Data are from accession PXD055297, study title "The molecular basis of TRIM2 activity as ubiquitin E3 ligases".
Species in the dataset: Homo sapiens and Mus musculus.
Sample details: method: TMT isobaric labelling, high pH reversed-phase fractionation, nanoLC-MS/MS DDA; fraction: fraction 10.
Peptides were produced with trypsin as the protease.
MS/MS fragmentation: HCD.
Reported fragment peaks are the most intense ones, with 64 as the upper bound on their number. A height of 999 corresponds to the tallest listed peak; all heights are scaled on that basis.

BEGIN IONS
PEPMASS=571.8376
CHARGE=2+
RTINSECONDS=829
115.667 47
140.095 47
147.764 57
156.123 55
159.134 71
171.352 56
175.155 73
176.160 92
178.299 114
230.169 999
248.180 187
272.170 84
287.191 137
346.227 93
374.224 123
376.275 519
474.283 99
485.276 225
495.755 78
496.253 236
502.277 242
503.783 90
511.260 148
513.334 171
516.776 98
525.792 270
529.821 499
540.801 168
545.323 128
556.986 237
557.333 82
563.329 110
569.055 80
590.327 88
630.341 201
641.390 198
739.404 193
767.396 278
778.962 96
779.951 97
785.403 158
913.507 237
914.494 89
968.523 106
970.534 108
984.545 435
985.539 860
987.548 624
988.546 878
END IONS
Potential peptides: {"[TMT6plex]-GSQAGHK[TMT6plex]": "good, 95%"}
Intensity explained: 32% | Bond coverage: 5 of 6 | Taxon: Mus musculus | Neutral mass: 1141.661 Da | Order taken from the database: A4-G5
Explained peaks: y1 (376.28); y2 (513.33); y4 (641.39); b1 (287.19); b2 (374.22); b3 (502.28); b5 (630.34); b6 (767.40); a2 (346.23); a3 (474.28); a6 (739.40); prec-NH3++ (563.33); cleaved tag (230.17)